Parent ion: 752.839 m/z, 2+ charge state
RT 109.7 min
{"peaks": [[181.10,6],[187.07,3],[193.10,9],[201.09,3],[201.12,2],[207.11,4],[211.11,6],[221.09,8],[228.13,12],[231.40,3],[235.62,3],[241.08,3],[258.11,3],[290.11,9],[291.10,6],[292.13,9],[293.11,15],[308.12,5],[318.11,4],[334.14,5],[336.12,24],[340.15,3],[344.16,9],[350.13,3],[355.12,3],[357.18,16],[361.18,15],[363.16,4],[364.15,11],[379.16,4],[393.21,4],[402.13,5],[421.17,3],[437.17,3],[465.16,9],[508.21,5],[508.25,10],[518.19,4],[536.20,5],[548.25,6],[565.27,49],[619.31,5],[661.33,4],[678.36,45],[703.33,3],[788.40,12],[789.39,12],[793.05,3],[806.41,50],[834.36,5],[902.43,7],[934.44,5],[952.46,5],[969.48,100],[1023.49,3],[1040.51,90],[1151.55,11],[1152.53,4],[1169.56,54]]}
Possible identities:
- DGYEAYQLGFGER, probability 99%
Molecular formula: C67H93N17O23 | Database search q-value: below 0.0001 | From protein: Large ribosomal subunit protein uL3 (rplC, Q8KAH2) | Protein positions: 43-55
Fragment annotation:
- y(3), 361.18
- y(4), 508.25
- y(5), 565.27
- y(6), 678.36
- y(7), 806.41
- y(8), 969.48
- y(9), 1040.51
- y(10), 1169.56
- b(3), 336.12
- b(4), 465.16
- b(5), 536.20
- y(3)-17, 344.16
- y(5)-17, 548.25
- y(6)-17, 661.33
- y(7)-18, 788.40
- y(7)-17, 789.39
- y(8)-17, 952.46
- y(9)-17, 1023.49
- y(10)-18, 1151.55
- y(10)-17, 1152.53
- b(3)-18, 318.11
- b(5)-18, 518.19
- a(3), 308.12
- a(4), 437.17
- a(5), 508.21
- GE internal, 187.07
- GY-28 internal, 193.10
- EA internal, 201.09
- GY internal, 221.09
- YQ internal, 292.13
- YE internal, 293.11
- FGE internal, 334.14
- GYE internal, 350.13
- AYQ internal, 363.16
- YEA internal, 364.15
- GYEA internal, 421.17

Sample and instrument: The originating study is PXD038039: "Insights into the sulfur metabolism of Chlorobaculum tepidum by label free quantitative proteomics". In terms of species, the sample is from Chlorobaculum tepidum TLS. Conditions of this sample: material: whole cell lysate; time: 20 hours post incubation. The sample was digested using trypsin. Fragmented by HCD.